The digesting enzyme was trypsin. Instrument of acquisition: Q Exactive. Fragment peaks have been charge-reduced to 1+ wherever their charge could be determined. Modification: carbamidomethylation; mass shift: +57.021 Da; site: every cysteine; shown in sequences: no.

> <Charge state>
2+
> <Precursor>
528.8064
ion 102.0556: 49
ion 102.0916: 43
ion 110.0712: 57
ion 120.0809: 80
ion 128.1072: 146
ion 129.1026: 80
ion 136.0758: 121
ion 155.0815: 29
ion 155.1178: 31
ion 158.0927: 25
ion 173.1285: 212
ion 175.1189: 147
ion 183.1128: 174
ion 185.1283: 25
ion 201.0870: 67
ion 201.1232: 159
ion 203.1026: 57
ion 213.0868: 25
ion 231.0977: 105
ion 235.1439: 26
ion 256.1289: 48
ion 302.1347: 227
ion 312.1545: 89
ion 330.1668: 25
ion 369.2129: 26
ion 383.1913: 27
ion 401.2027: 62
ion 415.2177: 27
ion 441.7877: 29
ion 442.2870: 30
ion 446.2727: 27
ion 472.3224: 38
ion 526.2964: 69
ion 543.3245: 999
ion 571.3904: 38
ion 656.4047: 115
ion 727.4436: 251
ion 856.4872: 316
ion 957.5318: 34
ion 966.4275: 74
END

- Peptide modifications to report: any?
  No modifications to list.

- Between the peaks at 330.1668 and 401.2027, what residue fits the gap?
  Observed difference: 71.0359. Matching residue: alanine (A). Residue mass: 71.0371.

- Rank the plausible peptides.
  1. VTEALPGTIR (prob. 0.99)

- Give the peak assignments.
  {"102.0556": "imm(E)", "155.0815": "int PG", "158.0927": "y1-NH3", "173.1285": "a2", "175.1189": "y1", "183.1128": "b2-H2O", "185.1283": "int AL", "201.0870": "int EA", "201.1232": "b2", "203.1026": "int TE-CO", "213.0868": "int TE-H2O", "231.0977": "int TE", "256.1289": "int PGT", "302.1347": "int TEA", "312.1545": "b3-H2O", "330.1668": "b3", "369.2129": "int LPGT", "383.1913": "b4-H2O", "401.2027": "b4", "415.2177": "int TEAL", "446.2727": "y4", "526.2964": "y5-NH3", "543.3245": "y5", "656.4047": "y6", "727.4436": "y7", "856.4872": "y8", "957.5318": "y9"}